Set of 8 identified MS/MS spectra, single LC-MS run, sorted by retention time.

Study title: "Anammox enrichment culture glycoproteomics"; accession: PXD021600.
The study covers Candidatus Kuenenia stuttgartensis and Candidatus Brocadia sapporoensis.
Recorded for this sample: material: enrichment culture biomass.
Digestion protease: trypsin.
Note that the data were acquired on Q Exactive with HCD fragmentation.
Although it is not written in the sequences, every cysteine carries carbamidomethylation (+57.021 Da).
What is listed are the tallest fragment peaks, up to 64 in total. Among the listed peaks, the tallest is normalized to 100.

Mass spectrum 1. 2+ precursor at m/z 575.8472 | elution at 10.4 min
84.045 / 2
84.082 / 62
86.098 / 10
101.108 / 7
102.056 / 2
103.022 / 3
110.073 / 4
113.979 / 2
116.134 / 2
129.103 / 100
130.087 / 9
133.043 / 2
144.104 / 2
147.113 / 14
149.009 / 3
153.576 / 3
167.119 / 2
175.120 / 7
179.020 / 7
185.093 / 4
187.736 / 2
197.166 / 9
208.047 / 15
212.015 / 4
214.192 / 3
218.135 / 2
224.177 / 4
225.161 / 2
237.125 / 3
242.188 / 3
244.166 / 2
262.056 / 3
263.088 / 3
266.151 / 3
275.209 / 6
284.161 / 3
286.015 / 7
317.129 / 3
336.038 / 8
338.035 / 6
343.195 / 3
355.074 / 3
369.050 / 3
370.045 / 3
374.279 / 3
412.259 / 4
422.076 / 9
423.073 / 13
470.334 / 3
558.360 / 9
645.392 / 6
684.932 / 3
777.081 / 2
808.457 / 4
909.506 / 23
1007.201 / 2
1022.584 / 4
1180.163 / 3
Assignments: [(147.113, "y(1) +K"), (275.209, "y(2) +K"), (374.279, "y(3) +V"), (558.360, "y(5) +PS"), (645.392, "y(6) +S"), (808.457, "y(7) +Y"), (909.506, "y(8) +T"), (1022.584, "y(9) +I"), (242.188, "b(2) +KI"), (129.103, "y(1)-18"), (130.087, "y(1)-17"), (224.177, "b(2)-18"), (225.161, "b(2)-17"), (101.108, "a(1)"), (214.192, "a(2)"), (266.151, "int(PSV-18)"), (284.161, "int(PSV)"), (412.259, "int(PSVK)"), (84.082, "Imm-K-17"), (86.098, "Imm-L/I")]
Putative peptide: KITYSPSVKK
Probability: 99%
Mass error: +3.5 ppm; Bonds covered: 8 of 9; Protein match: Hemerythrin HHE cation binding domain protein (KsCSTR_40340, Q1Q7N9); Protein positions: 86-95

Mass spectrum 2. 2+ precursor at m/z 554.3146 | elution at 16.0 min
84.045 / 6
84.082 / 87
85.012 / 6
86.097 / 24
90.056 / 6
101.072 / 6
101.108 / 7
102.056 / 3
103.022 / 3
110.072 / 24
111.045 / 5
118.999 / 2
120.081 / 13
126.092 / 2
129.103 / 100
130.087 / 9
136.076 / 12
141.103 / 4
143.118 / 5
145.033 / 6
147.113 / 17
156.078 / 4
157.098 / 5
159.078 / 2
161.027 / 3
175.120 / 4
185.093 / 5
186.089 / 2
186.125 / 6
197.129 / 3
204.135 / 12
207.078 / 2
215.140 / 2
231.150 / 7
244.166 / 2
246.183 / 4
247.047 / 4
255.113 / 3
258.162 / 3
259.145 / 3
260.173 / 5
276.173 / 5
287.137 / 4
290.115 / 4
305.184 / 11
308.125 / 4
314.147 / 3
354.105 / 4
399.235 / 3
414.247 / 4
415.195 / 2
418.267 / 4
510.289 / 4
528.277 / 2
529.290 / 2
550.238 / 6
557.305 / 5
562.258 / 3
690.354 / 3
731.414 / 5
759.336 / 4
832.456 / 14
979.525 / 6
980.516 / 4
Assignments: [(147.113, "y(1) +K"), (204.135, "y(2) +G"), (305.184, "y(3) +T"), (418.267, "y(4) +L"), (731.414, "y(7) +GQQ"), (832.456, "y(8) +T"), (979.525, "y(9) +F"), (276.173, "b(2) +KF"), (690.354, "b(6)"), (129.103, "y(1)-18"), (130.087, "y(1)-17"), (186.125, "y(2)-18"), (258.162, "b(2)-18"), (259.145, "b(2)-17"), (101.108, "a(1)"), (287.137, "int(TGQ)"), (314.147, "int(GQQ)"), (415.195, "int(TGQQ)"), (84.045, "Imm-Q-17"), (84.082, "Imm-K-17"), (86.097, "Imm-L/I"), (101.072, "Imm-Q"), (120.081, "Imm-F")]
Putative peptide: KFTGQQLTGK
Probability: 99%
Mass error: +5.6 ppm; Bonds covered: 7 of 9; Protein match: D-3-phosphoglycerate dehydrogenase (serA, Q1PZY1); Protein positions: 140-149

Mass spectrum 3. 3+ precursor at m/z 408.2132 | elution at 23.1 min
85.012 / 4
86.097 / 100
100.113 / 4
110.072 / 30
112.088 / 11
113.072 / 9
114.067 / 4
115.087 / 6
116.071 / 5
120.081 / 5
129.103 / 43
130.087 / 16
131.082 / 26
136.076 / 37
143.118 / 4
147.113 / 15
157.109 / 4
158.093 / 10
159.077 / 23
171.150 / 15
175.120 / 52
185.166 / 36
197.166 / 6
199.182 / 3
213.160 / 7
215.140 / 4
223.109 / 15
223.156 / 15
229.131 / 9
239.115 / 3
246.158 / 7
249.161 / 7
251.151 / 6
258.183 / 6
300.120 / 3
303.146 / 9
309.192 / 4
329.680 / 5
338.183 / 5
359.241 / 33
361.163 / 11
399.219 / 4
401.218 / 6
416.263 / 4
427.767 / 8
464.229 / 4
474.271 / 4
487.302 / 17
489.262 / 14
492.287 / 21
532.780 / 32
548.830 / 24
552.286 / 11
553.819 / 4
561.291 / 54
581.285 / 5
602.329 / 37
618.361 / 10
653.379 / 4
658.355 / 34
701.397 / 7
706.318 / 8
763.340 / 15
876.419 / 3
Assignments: [(175.120, "y(1) +R"), (246.158, "y(2) +A"), (359.241, "y(3) +L"), (474.271, "y(4) +D"), (658.355, "y(6) +PS"), (329.680, "y(6)(2+)"), (489.262, "y(8)(2+) +YR"), (532.780, "y(9)(2+) +S"), (159.077, "b(2) +TG"), (157.109, "y(1)-18"), (158.093, "y(1)-17"), (229.131, "y(2)-17"), (399.219, "y(7)-17(2+)"), (552.286, "y(10)-18(2+)"), (131.082, "a(2)"), (300.120, "int(PSD)"), (464.229, "int(GSYR)"), (86.097, "Imm-L/I"), (112.088, "Imm-R-17"), (136.076, "Imm-Y")]
Putative peptide: TGSYRPSDLAR
Probability: 99%
Mass error: +6.2 ppm; Bonds covered: 7 of 10; Protein match: Glutamate synthase (NADPH) large chain (KsCSTR_11170, Q1PYI0); Protein positions: 307-317

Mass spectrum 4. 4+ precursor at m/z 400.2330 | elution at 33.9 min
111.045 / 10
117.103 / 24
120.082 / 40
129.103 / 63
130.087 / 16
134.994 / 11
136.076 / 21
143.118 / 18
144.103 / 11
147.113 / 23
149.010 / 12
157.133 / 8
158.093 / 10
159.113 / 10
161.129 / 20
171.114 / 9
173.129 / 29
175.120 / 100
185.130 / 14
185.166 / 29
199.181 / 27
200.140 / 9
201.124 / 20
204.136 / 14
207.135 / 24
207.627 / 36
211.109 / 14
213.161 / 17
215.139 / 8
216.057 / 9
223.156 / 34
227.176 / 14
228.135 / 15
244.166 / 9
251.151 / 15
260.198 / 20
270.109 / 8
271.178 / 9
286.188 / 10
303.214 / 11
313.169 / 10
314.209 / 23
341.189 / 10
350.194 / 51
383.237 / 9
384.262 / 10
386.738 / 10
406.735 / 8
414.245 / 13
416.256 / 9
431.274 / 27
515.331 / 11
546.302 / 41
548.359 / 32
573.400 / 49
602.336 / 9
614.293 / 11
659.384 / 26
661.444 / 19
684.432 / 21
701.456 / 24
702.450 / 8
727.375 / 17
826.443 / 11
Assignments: [(147.113, "y(1) +K"), (260.198, "y(2) +L"), (244.166, "y(4)(2+) +NI"), (386.738, "y(6)(2+) +RE"), (227.176, "b(2) +IL"), (129.103, "y(1)-18"), (130.087, "y(1)-17"), (199.181, "a(2)")]
Putative peptide: ILNEAGIDRENILK
Probability: 90%
Mass error: +12.1 ppm; Bonds covered: 5 of 13; Protein match: Chaperone protein ClpB (clpB, Q1PWY3); Protein positions: 128-141

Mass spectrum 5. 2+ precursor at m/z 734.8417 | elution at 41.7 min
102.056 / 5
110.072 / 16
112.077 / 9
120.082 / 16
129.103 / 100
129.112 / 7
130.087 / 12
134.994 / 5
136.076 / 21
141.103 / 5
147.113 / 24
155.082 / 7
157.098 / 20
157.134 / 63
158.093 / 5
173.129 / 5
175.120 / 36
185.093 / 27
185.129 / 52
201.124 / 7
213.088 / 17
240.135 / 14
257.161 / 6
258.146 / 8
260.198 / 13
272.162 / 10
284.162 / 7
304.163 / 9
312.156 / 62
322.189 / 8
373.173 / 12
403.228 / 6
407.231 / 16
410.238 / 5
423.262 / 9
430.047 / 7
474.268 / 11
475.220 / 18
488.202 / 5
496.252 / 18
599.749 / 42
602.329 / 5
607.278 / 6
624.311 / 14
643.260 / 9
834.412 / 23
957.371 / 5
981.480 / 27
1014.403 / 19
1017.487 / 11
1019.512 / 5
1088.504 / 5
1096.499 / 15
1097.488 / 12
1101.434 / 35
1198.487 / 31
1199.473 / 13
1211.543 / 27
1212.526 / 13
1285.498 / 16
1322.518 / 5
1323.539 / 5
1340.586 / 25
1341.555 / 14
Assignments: [(175.120, "y(1) +R"), (304.163, "y(2) +E"), (403.228, "y(3) +V"), (474.268, "y(4) +A"), (602.329, "y(5) +Q"), (834.412, "y(7) +TM"), (981.480, "y(8) +F"), (1211.543, "y(10) +DD"), (1340.586, "y(11) +E"), (258.146, "b(2) +KE"), (373.173, "b(3) +D"), (488.202, "b(4) +D"), (158.093, "y(1)-17"), (240.135, "b(2)-18"), (102.056, "Imm-E"), (120.082, "Imm-F")]
Putative peptide: KEDDFTMQAVER
Probability: 99%
Mass error: +1.7 ppm; Bonds covered: 10 of 11

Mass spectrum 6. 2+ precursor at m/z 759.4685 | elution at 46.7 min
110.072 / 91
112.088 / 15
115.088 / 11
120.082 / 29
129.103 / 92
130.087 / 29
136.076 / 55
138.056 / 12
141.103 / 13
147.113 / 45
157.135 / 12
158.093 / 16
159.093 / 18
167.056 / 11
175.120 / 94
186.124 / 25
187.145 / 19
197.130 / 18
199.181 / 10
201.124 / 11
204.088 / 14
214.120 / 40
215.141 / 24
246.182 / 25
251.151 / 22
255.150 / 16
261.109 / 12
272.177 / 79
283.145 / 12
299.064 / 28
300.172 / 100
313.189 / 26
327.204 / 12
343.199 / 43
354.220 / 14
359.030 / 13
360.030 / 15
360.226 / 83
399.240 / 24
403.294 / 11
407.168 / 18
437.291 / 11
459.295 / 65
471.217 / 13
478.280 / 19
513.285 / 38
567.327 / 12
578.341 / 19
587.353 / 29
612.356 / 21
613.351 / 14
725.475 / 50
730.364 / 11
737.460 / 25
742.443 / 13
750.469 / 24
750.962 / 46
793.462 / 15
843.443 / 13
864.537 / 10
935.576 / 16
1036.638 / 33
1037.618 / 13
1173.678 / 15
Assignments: [(175.120, "y(1) +R"), (725.475, "y(7)"), (215.141, "b(2) +IT"), (793.462, "b(7)"), (587.353, "b(11)(2+)"), (158.093, "y(1)-17"), (864.537, "y(8)-17"), (935.576, "y(9)-17"), (1036.638, "y(10)-17"), (1173.678, "y(11)-17"), (197.130, "b(2)-18"), (187.145, "a(2)"), (750.469, "prec-18(2+)"), (750.962, "prec-17(2+)"), (110.072, "Imm-H"), (112.088, "Imm-R-17")]
Putative peptide: ITLHTARPGLIIGR
Probability: 90%
Mass error: +1.5 ppm; Bonds covered: 4 of 13; Protein match: Small ribosomal subunit protein uS3 (rpsC, Q1Q151); Protein positions: 66-79

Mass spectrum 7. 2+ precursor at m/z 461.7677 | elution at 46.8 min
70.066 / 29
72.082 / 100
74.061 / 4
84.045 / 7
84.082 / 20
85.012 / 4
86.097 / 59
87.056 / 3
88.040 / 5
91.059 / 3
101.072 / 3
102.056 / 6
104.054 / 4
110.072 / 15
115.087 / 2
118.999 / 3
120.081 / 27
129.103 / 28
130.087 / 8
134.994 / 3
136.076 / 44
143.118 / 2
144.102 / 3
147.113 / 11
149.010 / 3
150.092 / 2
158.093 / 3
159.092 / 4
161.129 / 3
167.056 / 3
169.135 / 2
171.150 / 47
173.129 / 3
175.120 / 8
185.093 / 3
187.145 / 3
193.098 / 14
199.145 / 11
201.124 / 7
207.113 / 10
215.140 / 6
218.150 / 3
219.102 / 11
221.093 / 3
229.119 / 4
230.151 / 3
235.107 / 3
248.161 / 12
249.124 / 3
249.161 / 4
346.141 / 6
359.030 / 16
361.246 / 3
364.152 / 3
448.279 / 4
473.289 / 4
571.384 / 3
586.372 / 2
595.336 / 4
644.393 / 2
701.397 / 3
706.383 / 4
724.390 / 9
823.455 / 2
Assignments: [(147.113, "y(1) +K"), (248.161, "y(2) +T"), (361.246, "y(3) +L"), (448.279, "y(4) +S"), (724.390, "y(6) +EF"), (823.455, "y(7) +V"), (199.145, "b(2) +VV"), (129.103, "y(1)-18"), (130.087, "y(1)-17"), (230.151, "y(2)-18"), (706.383, "y(6)-18"), (171.150, "a(2)"), (173.129, "int(SL-28)"), (187.145, "int(LT-28)"), (201.124, "int(SL)"), (207.113, "int(FS-28)"), (215.140, "int(LT)"), (229.119, "int(VE)"), (235.107, "int(FS)"), (346.141, "int(EFS-18)"), (364.152, "int(EFS)"), (72.082, "Imm-V"), (74.061, "Imm-T"), (84.045, "Imm-E-18"), (84.082, "Imm-K-17"), (86.097, "Imm-L/I"), (102.056, "Imm-E"), (120.081, "Imm-F")]
Putative peptide: VVEFSLTK
Probability: 99%
Mass error: +4.0 ppm; Bonds covered: 6 of 7; Protein match: Beta sliding clamp (dnaN, A0A2C9CIQ4); Protein positions: 281-288

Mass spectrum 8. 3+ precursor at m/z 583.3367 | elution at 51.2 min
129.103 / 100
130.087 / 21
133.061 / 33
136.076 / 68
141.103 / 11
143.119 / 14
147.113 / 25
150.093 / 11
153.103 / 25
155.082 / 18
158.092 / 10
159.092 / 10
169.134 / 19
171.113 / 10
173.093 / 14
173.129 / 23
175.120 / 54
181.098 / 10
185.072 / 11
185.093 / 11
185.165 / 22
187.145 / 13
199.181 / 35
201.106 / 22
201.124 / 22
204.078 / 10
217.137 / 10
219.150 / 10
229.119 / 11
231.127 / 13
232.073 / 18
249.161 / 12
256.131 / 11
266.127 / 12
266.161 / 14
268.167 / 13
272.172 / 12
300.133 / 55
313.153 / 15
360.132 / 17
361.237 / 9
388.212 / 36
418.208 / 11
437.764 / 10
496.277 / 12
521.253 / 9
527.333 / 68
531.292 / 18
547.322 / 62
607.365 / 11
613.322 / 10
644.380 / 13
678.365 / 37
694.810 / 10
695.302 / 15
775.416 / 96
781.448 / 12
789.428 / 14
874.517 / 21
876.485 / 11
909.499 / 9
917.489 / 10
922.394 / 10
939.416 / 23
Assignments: [(175.120, "y(1) +R"), (547.322, "y(5)"), (678.365, "y(6) +M"), (775.416, "y(7) +P"), (388.212, "y(7)(2+)"), (874.517, "b(8)"), (437.764, "b(8)(2+)"), (158.092, "y(1)-17"), (361.237, "b(3)-18"), (268.167, "int(PGL)"), (496.277, "int(PGLVE)")]
Putative peptide: IKHPGLVEVPMGTTIR
Probability: 90%
Mass error: +3.9 ppm; Bonds covered: 5 of 15; Protein match: Putative proton-translocating NADH dehydrogenase I, 51 kDa subunit (NuoF) (NuoF, Q1PWG6); Protein positions: 381-396